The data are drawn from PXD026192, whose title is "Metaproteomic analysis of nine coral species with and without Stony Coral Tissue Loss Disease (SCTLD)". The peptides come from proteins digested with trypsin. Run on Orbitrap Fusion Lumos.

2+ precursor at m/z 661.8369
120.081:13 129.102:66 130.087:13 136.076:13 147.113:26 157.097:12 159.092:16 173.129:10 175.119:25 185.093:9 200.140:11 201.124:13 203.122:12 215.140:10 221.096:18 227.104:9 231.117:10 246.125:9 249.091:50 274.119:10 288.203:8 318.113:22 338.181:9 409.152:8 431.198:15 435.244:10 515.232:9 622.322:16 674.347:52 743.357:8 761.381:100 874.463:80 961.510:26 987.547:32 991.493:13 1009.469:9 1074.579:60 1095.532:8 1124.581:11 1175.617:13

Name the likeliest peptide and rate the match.
M(+15.99)TSLLSPTATER - 99%

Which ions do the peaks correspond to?
173.129 internal-SL-CO; 175.119 y1+; 185.093 b2-CH4SO+; 201.124 internal-SL; 221.096 a2+; 249.091 b2+; 318.113 b3-H2O+; 431.198 b4-H2O+; 674.347 y6+; 761.381 y7+; 874.463 y8+; 987.547 y9+; 1074.579 y10+; 1175.617 y11+